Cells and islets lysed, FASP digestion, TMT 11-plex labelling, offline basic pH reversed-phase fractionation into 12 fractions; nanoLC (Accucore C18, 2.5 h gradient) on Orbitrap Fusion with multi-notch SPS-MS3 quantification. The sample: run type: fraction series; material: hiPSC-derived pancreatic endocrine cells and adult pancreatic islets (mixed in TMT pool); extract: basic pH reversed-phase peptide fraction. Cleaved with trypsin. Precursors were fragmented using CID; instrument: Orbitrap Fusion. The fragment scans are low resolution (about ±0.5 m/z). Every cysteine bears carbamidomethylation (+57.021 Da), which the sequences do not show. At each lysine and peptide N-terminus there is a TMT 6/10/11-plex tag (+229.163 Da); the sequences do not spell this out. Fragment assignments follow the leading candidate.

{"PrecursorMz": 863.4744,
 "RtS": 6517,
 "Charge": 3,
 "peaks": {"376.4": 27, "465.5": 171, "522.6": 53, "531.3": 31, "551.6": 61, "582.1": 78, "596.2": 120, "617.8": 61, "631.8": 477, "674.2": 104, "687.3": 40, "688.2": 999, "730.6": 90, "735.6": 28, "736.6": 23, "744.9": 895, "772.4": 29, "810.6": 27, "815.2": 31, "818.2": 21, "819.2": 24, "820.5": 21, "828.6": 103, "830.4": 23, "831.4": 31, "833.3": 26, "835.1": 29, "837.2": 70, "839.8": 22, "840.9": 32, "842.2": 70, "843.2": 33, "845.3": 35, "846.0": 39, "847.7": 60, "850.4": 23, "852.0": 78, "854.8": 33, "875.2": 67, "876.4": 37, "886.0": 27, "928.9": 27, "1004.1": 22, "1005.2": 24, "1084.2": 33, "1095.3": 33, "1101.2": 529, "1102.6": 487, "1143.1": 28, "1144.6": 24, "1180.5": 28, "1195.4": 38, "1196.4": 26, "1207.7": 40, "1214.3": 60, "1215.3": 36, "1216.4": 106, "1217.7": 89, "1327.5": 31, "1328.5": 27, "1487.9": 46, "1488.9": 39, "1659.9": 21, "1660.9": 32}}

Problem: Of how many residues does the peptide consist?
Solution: The peptide has 20 residues.

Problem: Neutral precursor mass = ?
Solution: 2587.401 Da, i.e. (m/z − 1.00728) × 3.

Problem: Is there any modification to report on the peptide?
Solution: Modifications to report: none.

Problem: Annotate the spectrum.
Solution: y7 (818.2) | y8 (875.2) | y10 (1101.2) | y11 (1214.3) | y12 (1327.5) | y15^2+ (830.4) | y18^3+ (730.6) | y19^2+ (1144.6) | b5^2+ (465.5) | b7^2+ (596.2) | b8^2+ (631.8) | b9^2+ (688.2) | b10 (1487.9) | b10^2+ (744.9) | b13^2+ (886.0) | b18^2+ (1143.1) | b19^2+ (1207.7) | y8 iso1 (876.4) | y11 iso1 (1215.3) | y12 iso1 (1328.5) | b10 iso1 (1488.9)

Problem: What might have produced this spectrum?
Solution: AVGKDNFALIPEGTNGIEER
Confidence: 0.99

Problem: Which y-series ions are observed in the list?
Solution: y7, y8, y10, y11, y12, y15, y18 and y19.

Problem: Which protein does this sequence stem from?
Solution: Dihydropyrimidinase-related protein 4 (DPYSL4, O14531), residues 342 to 361.